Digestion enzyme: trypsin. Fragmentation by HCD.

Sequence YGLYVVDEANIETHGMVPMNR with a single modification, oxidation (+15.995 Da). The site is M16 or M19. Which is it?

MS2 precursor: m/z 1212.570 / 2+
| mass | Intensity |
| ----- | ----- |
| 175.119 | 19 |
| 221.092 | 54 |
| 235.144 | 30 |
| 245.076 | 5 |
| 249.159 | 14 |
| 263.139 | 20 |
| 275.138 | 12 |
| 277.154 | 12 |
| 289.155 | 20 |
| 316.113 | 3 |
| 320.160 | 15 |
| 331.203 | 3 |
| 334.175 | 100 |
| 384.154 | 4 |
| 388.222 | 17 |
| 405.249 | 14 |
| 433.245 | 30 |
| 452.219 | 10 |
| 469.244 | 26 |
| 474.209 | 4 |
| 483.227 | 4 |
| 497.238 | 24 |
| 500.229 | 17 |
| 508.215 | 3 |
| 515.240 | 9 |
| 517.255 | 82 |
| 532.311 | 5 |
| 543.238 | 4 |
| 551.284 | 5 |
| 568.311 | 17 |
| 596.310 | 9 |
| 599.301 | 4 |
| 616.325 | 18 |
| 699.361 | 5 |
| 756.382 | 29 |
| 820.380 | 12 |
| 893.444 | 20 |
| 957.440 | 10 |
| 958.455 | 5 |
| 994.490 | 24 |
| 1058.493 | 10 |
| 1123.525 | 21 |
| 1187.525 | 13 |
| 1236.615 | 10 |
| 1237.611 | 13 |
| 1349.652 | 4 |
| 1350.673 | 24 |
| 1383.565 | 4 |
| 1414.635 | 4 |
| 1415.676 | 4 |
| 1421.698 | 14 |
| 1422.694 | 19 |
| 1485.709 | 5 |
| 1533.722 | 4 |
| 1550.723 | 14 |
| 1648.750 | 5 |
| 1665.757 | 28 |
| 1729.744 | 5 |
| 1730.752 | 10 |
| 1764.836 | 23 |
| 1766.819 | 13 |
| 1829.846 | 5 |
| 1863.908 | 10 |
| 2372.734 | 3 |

The position is M16, as in YGLYVVDEANIETHGM[Oxidation]VPMNR. y_4 at 517.255 and y_5 at 616.325 can be matched with the modification on M16, but not with it on M19.

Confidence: near certain, 99%
Ion assignments: 175.119 is y_1, 221.092 is b_2, 235.144 is internal YV-CO, 245.076 is internal DE, 249.159 is internal LY-CO, 263.139 is internal YV, 277.154 is internal LY, 316.113 is internal DEA, 334.175 is b_3, 433.245 is internal GLYV, 469.244 is a_4, 497.238 is b_4, 500.229 is y_4-NH3, 517.255 is y_4, 568.311 is a_5, 596.310 is b_5, 599.301 is y_5-NH3, 616.325 is y_5, 699.361 is y_6-CH4SO, 756.382 is y_7-CH4SO, 820.380 is y_7, 893.444 is y_8-CH4SO, 957.440 is y_8, 994.490 is y_9-CH4SO, 1058.493 is y_9, 1123.525 is y_10-CH4SO, 1187.525 is y_10, 1236.615 is y_11-CH4SO, 1237.611 is b_11, 1421.698 is y_13-CH4SO, 1422.694 is y_13-CH4SO M+1, 1485.709 is y_13, 1665.757 is y_15-CH4SO, 1729.744 is y_15, 1730.752 is y_15 M+1, 1764.836 is y_16-CH4SO, 1863.908 is y_17-CH4SO